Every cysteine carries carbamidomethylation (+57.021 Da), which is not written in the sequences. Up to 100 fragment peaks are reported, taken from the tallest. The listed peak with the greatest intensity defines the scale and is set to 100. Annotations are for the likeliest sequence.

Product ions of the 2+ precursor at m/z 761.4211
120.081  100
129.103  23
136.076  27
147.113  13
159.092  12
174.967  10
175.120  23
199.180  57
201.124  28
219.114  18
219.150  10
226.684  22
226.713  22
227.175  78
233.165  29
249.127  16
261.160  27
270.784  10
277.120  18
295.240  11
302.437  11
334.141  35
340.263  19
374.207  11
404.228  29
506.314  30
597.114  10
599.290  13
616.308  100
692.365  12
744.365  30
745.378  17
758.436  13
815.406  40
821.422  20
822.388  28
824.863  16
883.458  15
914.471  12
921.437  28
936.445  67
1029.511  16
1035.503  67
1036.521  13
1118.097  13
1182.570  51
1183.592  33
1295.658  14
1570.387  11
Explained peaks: immonium F (120.08) | b2 (227.18) | y9 (1035.50) | y8 (936.45) | a2 (199.18) | y10 (1182.57) | int. DAF (334.14) | y4 (506.31) | int. LF-CO (233.17) | int. LF (261.16) | y1 (175.12) | y7 (821.42) | b3 (340.26) | int. AF (219.11) | y11 (1295.66) | y6 (692.37)
Possible peptides:
1. LLLFVDEADAFLR | almost certain, 99%
Mods: none
Chemical formula: C72H112N16O20
Calculated mass: 1520.8239 Da
Precursor mass error: +2.5 ppm
Cleavages seen: 8 of 12
Observed mass: 1520.828 Da
Peptide ends: one end was not made by the enzyme
Residues the ladder does not order: A8-D9, A10-L12

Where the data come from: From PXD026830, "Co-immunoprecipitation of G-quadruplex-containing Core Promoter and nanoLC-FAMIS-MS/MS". Sample origin: Homo sapiens. Experimental condition: strain: HEK293T; material: nuclear extract; extract: pull-down with biotinylated G4-containing core promoter DNA; treatment: TMPyP4; dose: 20 µM. The proteins were cleaved with trypsin. Acquisition details: instrument Orbitrap Exploris 480, fragmentation HCD.